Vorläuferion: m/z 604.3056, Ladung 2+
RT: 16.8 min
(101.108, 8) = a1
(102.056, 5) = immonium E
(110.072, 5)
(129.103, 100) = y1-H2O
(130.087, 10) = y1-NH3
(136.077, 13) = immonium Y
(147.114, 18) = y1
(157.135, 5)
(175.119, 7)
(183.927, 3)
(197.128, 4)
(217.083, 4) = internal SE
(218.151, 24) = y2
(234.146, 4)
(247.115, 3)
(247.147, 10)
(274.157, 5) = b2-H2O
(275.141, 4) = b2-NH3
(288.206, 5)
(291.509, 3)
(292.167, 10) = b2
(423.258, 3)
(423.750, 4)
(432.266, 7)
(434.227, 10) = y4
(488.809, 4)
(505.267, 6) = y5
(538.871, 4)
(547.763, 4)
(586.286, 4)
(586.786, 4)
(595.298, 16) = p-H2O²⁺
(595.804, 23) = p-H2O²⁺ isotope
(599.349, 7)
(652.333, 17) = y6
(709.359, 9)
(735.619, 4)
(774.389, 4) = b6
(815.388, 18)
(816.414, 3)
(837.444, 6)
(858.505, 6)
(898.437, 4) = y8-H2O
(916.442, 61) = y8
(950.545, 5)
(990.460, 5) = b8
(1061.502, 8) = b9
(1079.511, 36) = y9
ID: KYTYFASEAK
How sure: firm, 99%
Calculated mass: 1206.5921 Da | Mass error: +3.8 ppm | From protein: Rubrerythrin (SAMN02745219_03239, A0A1M6LTK3) | Residues: 26-35 | Peptide ends: one end was not made by the enzyme | Order not shown by the fragments: T3-Y4, S7-E8

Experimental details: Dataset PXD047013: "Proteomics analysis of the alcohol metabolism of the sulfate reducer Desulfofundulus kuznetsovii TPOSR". The sample derives from Desulfofundulus sp. TPOSR. Digestion of the proteins employed trypsin. Acquisition details: instrument Orbitrap Exploris 480, fragmentation HCD.